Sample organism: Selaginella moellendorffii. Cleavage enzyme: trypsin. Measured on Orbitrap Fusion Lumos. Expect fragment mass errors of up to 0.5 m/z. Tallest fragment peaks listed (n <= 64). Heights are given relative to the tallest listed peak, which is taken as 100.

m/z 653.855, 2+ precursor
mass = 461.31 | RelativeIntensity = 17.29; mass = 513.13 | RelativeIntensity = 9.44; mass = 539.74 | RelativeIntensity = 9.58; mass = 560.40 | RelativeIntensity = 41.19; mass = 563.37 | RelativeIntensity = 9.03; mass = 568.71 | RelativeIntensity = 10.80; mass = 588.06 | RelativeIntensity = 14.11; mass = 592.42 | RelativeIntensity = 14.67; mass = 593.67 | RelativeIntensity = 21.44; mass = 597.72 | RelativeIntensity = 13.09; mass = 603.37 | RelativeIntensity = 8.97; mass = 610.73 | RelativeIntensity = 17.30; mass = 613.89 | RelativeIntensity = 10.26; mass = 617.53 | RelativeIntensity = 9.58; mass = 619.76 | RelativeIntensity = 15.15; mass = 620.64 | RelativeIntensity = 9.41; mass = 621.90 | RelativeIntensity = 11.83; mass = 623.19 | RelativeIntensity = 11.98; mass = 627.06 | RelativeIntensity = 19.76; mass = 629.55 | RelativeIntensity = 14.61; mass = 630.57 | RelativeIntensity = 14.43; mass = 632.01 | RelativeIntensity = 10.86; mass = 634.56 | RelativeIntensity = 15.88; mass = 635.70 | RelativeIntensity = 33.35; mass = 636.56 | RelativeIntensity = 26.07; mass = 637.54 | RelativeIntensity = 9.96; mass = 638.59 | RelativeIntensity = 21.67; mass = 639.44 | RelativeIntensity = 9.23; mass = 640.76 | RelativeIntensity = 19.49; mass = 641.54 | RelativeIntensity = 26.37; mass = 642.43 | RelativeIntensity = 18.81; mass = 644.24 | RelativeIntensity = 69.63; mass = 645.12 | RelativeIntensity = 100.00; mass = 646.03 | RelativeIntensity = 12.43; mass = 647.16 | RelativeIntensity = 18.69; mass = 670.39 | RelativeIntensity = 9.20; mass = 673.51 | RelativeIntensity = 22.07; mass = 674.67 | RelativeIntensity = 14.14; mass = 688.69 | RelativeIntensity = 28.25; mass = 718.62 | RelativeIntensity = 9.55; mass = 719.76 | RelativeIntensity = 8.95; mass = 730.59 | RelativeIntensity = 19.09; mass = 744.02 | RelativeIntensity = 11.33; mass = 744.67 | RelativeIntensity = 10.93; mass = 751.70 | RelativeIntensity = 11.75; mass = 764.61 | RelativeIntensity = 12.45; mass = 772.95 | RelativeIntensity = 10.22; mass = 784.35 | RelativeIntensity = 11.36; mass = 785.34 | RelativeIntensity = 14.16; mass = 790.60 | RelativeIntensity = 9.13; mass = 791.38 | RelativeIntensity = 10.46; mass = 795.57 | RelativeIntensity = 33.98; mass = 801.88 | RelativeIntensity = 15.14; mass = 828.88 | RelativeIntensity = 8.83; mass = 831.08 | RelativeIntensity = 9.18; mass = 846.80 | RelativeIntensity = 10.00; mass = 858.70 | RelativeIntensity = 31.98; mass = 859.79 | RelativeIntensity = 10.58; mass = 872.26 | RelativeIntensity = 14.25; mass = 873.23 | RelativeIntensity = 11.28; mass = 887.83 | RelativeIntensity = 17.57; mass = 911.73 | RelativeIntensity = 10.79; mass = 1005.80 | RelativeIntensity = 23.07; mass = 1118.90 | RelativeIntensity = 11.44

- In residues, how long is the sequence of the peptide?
  12 amino acid residues.

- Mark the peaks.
  461.31 is y4; 560.40 is y5; 673.51 is y6; 744.67 is y7; 858.70 is y8; 1005.80 is y9; 1118.90 is y10; 610.73 is y11²⁺; 563.37 is b5; 634.56 is b6; 617.53 is b6-NH3; 730.59 is b7-NH3; 645.12 is prec-H2O²⁺; 859.79 is y8+i

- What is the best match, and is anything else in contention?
  STLFNALVENAK
P(correct): 99%

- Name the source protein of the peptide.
  Obg-like ATPase 1 (SELMODRAFT_74913, D8QQ42), residues 75 to 86; number of other genes with the same peptide: 1.